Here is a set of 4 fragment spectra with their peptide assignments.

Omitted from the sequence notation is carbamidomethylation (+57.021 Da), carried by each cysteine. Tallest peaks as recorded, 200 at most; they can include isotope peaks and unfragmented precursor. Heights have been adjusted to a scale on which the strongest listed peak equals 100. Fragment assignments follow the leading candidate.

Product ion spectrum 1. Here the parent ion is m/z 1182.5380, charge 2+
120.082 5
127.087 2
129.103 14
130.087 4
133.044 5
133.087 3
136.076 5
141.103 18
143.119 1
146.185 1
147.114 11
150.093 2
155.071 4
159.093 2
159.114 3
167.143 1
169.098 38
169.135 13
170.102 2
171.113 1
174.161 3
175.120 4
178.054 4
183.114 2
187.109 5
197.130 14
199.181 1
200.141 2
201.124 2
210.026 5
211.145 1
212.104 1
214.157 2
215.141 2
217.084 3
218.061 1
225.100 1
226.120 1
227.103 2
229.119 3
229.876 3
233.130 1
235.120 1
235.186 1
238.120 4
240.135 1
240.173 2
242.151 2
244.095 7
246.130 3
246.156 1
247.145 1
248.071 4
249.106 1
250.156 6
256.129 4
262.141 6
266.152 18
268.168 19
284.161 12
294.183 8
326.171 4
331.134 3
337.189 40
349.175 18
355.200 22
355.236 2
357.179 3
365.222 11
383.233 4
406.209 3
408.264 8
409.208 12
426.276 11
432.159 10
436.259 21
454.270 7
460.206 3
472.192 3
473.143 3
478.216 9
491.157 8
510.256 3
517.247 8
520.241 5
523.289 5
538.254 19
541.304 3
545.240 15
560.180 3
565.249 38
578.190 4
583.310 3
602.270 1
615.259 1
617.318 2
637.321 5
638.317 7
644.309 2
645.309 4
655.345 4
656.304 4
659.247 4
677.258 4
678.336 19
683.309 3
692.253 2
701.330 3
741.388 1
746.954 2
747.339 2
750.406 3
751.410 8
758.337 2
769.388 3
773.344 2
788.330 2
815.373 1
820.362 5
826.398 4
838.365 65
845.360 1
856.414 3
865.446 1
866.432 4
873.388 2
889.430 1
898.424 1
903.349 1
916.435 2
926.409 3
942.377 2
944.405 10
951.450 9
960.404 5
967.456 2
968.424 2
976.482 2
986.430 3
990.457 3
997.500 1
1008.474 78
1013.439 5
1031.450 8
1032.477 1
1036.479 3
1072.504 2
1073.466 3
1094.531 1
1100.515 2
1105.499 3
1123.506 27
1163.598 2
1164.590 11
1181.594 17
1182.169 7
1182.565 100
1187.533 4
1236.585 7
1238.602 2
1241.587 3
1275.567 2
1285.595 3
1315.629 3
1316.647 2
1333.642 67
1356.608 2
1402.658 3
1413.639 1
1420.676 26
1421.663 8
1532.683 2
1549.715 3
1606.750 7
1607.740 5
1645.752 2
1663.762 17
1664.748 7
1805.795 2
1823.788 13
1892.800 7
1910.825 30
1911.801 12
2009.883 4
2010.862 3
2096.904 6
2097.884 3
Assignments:
1008.474  y9
1333.642  y12
838.365  y7
337.189  b4-H2O
169.098  b2
565.249  y5
1910.825  y18
1123.506  y10
1420.676  y13
355.200  b4
436.259  b5-H2O
678.336  y6
268.168  b3
141.103  a2
349.175  y3
266.152  int PVS-H2O
1663.762  y16
197.130  int PV
129.103  y1-H2O
1823.788  y17
169.135  int PV-CO
284.161  int PVS
147.114  y1
426.276  a5
951.450  y8
478.216  y4
1031.450  b11
454.270  b5
1606.750  y15
244.095  int GGE
1892.800  y18-H2O
1236.585  y11
262.141  y2
250.156  b3-H2O
2096.904  y20
523.289  b6-H2O
133.044  imm(C(cam))
187.109  int VS
820.362  y7-H2O
1013.439  b11-H2O
2009.883  y19
130.087  y1-NH3
383.233  int PVSV
326.171  int PLD
248.071  int SC
460.206  y4-H2O
1402.658  y13-H2O
990.457  y9-H2O
159.114  int VS-CO
1315.629  y12-H2O
229.119  int LD
701.330  b7
217.084  int ES
541.304  b6
926.409  b10-H2O
1549.715  y14
1241.587  b13
1105.499  y10-H2O
183.114  int LS-H2O
201.124  int LS
1532.683  y14-NH3
240.173  a3
170.102  b2 13C
1645.752  y16-H2O
1805.795  y17-H2O
1356.608  b14
1413.639  b15
815.373  b9
143.119  int GI-CO
211.145  int PL
218.061  int CG
171.113  int GI
Peptide: APVSVSCGGESPLDGICLSESDK
Match probability: 99%

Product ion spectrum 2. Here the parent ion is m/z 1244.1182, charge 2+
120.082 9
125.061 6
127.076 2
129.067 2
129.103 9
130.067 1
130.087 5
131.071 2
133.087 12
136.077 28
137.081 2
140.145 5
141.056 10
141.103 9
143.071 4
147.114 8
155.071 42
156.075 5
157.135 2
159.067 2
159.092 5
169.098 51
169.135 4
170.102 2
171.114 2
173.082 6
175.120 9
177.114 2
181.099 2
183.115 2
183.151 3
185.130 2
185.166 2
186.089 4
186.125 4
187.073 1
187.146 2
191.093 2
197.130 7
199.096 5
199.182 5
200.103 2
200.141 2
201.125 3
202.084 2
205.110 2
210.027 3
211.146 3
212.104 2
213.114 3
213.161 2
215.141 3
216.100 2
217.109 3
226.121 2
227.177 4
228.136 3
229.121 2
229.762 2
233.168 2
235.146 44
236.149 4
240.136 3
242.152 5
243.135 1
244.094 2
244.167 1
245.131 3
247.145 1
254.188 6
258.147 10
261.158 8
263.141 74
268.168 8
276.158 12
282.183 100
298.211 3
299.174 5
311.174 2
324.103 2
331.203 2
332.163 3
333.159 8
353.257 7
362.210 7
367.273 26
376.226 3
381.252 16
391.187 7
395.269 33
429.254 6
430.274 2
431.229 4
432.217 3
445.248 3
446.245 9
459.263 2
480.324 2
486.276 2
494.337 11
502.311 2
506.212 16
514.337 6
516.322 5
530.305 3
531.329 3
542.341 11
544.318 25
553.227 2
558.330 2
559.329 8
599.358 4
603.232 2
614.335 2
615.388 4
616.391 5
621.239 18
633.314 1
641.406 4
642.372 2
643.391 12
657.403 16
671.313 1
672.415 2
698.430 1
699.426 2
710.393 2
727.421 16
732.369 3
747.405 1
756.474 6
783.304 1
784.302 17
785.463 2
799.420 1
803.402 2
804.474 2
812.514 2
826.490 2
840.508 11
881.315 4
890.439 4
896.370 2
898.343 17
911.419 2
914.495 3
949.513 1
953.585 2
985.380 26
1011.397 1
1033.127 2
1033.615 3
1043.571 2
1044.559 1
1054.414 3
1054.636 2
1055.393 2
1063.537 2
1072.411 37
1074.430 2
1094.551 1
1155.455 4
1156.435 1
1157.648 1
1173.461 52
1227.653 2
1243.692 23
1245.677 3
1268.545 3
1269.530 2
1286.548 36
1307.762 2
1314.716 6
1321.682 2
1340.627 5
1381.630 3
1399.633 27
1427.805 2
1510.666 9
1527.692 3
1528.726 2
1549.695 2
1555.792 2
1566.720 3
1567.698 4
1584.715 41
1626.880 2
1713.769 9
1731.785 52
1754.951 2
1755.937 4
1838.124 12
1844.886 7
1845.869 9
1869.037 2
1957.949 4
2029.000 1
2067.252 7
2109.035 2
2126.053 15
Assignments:
282.183  int PAL
263.141  b2
1173.461  y10
1731.785  y15
169.098  int PA
235.146  a2
1584.715  y14
1072.411  y9
1286.548  y11
395.269  int PALI
136.077  imm(Y)
1399.633  y12
985.380  y8
621.239  y5
898.343  y7
784.302  y6
381.252  int VPAL
506.212  y4
2126.053  y19
643.391  b6
276.158  y2
542.341  int PALIF
258.147  y2-H2O
446.245  int IFGQ
141.103  int PA-CO
120.082  imm(F)
1713.769  y15-H2O
1510.666  y13-NH3
129.103  y1-H2O
268.168  int VPA
333.159  int FGQ
147.114  y1
362.210  b3
1844.886  y16
391.187  y3
197.130  int VP
756.474  b7
299.174  int GQL
242.152  int QL
130.087  y1-NH3
199.182  int LI-CO
227.177  int LI
1567.698  y14-NH3
431.229  int YVPA
1155.455  y10-H2O
881.315  y7-NH3
169.135  int VP-CO
1957.949  y17
236.149  a2 13C
599.358  int PALIFG
615.388  a6
186.089  int GQ
1527.692  y13
215.141  int LT
245.131  b2-H2O
1381.630  y12-H2O
530.305  b5
1268.545  y11-H2O
1054.414  y9-H2O
1566.720  y14-H2O
170.102  int PA 13C
185.130  int AL
137.081  imm(Y) 13C
202.084  int SN
1269.530  y11-NH3
2109.035  y19-NH3
157.135  int AL-CO
459.263  b4
1055.393  y9-NH3
1063.537  y19++
603.232  y5-H2O
187.146  int LT-CO
1156.435  y10-NH3
2029.000  y18
Peptide: VYVPALIFGQLLTSSNYDDDEK
Match probability: 99%

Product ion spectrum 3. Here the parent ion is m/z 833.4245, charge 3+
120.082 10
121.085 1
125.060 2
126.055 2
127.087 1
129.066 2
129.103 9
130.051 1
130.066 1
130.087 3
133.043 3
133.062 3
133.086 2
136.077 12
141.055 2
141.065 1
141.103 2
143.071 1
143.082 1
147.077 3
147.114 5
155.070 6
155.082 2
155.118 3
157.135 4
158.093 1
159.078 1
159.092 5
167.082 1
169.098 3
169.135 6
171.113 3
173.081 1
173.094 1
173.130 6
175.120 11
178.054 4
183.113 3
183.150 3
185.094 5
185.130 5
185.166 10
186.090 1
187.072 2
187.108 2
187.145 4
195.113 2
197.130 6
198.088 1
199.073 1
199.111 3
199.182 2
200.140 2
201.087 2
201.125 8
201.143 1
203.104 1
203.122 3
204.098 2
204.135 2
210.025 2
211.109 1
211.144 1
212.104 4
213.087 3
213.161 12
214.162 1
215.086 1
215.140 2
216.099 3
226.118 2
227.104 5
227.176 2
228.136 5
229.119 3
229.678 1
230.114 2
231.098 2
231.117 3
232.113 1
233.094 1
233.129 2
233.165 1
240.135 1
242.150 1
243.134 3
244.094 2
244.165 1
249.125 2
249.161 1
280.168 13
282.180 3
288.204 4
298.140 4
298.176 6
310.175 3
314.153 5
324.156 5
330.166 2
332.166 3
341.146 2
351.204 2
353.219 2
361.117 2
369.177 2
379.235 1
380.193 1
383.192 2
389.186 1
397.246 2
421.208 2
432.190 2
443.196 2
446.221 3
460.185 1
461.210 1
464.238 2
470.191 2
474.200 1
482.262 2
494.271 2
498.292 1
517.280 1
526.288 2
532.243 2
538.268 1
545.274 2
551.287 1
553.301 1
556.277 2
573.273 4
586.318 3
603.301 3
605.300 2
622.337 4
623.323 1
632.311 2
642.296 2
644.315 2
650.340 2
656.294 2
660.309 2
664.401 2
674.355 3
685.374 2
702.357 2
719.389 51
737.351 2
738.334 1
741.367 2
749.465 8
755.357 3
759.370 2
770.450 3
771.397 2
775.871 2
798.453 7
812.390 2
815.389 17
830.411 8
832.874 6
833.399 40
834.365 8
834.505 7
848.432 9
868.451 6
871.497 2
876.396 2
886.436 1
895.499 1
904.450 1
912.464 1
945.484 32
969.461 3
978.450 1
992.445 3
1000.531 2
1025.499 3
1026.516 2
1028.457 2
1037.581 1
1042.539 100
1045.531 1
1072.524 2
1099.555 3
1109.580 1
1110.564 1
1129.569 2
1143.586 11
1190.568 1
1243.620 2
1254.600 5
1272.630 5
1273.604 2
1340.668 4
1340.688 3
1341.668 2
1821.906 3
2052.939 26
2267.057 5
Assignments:
1042.539  y10
719.389  y7
945.484  y9
280.168  int PVT-H2O
1143.586  y11
175.120  y1
120.082  imm(F)
848.432  y8
201.125  int VT
830.411  b8
169.135  int PV-CO
298.176  int PVT
173.130  int VT-CO
197.130  int PV
185.130  b2
1272.630  y12
324.156  int PPE
227.104  int PE
212.104  int GAT-H2O
573.273  b5
622.337  y6
157.135  a2
199.111  int TP
169.098  int AP
229.119  int VE
183.113  int VT-H2O
133.043  imm(C(cam))
213.087  int ET-H2O
171.113  int VA
226.118  int PGA
759.370  b7
632.311  a6
545.274  int PGATAF
201.087  int AE
702.357  y7-NH3
642.296  b6-H2O
155.082  int PG
361.117  int AEC
230.114  int GAT
231.098  int ET
330.166  int TVE
141.103  int AP-CO
741.367  b7-H2O
195.113  int PP
187.108  int VS
660.309  b6
494.271  y4
464.238  y9-H2O++
397.246  int PVTV
526.288  int PVTVE
129.066  int GA
421.208  int PPEP
203.104  int ET-CO
474.200  b4
211.109  int VE-H2O
173.094  int AT
1109.580  b11-H2O
121.085  imm(F) 13C
127.087  int PG-CO
158.093  y1-NH3
Peptide: LAECVSVAPVTVETPPEPGATAFR
Match probability: 99%

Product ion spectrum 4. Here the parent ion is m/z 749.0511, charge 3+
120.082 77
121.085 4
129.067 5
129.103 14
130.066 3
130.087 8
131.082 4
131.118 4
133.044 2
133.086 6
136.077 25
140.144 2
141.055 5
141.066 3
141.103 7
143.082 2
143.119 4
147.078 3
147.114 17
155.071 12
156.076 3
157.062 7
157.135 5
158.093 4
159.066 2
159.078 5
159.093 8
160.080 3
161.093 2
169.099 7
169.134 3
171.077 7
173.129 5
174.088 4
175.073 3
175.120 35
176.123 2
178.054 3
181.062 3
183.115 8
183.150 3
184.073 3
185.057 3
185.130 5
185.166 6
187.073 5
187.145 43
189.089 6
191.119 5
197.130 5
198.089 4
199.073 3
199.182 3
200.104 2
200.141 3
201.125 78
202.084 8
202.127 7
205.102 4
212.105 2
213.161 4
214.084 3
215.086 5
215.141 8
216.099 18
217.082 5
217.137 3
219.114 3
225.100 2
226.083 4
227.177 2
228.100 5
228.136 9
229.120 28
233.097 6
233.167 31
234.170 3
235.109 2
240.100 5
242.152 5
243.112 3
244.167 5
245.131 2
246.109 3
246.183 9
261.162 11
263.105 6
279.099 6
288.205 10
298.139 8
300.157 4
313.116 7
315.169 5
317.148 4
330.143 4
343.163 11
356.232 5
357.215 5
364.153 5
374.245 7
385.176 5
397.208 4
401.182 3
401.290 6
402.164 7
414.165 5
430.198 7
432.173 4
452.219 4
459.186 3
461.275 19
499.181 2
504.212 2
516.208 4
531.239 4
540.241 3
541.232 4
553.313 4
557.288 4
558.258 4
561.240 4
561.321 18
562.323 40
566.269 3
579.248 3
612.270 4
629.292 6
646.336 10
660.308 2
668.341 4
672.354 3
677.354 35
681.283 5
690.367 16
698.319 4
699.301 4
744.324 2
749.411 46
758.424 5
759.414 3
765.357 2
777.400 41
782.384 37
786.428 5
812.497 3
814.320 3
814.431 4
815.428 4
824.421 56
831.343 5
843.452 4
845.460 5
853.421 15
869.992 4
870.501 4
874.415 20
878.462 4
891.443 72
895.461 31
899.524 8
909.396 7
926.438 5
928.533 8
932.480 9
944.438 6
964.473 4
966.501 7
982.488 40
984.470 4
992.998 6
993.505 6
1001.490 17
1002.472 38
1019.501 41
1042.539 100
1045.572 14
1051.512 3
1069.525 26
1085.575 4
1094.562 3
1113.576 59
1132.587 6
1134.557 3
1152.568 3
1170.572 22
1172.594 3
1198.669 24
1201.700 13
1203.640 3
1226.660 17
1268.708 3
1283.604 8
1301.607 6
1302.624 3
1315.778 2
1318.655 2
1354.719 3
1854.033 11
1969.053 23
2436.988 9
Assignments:
1042.539  b9
120.082  imm(F)
891.443  y7
1113.576  b10
1019.501  y8
777.400  y6
1002.472  y8-NH3
175.120  y1
233.167  a2
1198.669  a11
874.415  y7-NH3
561.321  y4
1001.490  y8-H2O
1226.660  b11
690.367  y5
343.163  int LND
261.162  b2
646.336  b5
288.205  y2
993.505  y17++ 13C
992.998  y17++
1132.587  y9
401.290  y3
786.428  a7
121.085  imm(F) 13C
397.208  int PAID
158.093  y1-NH3
1085.575  a10
878.462  y15++
557.288  b10++
814.431  b7
330.143  int QNS
300.157  int AID
1354.719  b12
234.170  a2 13C
459.186  int QNSE
672.354  y5-H2O
133.044  imm(C(cam))
176.123  y1 13C
1318.655  y11
Peptide: FLNDRPAIDALQNSECLIR
Match probability: 99%

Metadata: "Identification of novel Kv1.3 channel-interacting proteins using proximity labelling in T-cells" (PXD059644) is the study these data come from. The sample derives from Homo sapiens. enzyme=trypsin. Analysis was carried out on Q Exactive. Fragment peaks have been charge-reduced to 1+ wherever their charge could be determined.